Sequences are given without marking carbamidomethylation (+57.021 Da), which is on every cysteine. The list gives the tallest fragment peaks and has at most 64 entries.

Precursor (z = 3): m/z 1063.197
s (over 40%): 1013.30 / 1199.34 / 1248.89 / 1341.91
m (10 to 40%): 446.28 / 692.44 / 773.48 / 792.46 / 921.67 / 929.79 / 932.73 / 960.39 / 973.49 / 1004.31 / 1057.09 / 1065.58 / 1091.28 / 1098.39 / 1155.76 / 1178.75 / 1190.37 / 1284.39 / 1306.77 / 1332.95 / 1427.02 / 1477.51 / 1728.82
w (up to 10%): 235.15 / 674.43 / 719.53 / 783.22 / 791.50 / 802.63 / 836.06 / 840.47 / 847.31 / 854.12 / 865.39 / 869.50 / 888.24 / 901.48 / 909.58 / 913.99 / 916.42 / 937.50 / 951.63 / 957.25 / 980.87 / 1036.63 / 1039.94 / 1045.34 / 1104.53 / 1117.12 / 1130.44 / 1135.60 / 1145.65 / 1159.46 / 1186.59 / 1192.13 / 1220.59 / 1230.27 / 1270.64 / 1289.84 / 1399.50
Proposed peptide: AYTGLDAVSDGLPAKGSYDQIGSEAFKPTTK
ID confidence: firm
PTMs: none; Chemical formula: C141H219N35O49; Matched intensity: 71%; Cleavages seen: 19 of 30; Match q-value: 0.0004; From protein: Reticulon (RTN4, A0ABM5FDJ8); Species: Pogona vitticeps; Residues the ladder does not order: G4-L5, G11-L12, P13-K15, G16-S17, Y18-D19, G22-S23, A25-K27, P28-T29, T30-K31
Peaks accounted for: 1199.34: y23++; 1013.30: y19++; 1341.91: y26++; 1248.89: y24++; 1065.58: y10; 1098.39: y21++; 1284.39: y25++; 1427.02: y28++; 1477.51: y29++; 446.28: y4; 1155.76: y22++; 1178.75: y11; 1332.95: y26-H2O++; 1190.37: y23-H2O++ or b24-NH3++; 1728.82: y16; 1306.77: y12; 792.46: y7; 921.67: y8; 773.48: b8-H2O; 692.44: b7; 932.73: b19-H2O++ or y27+++; 951.63: y28+++; 674.43: b7-H2O; 980.87: b29+++; 865.39: y16++; 1039.94: y30+++; 1145.65: b12-H2O; 235.15: b2; 802.63: b17++; 791.50: b8; 1135.60: a12

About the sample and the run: The sample material stems from Pogona vitticeps. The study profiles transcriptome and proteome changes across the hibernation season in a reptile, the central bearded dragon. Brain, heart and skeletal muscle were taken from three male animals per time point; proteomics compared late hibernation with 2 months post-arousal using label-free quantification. Peptides were produced with trypsin as the protease. Run on Orbitrap Fusion Lumos. Fragment masses are of low resolution, good to about 0.5 m/z.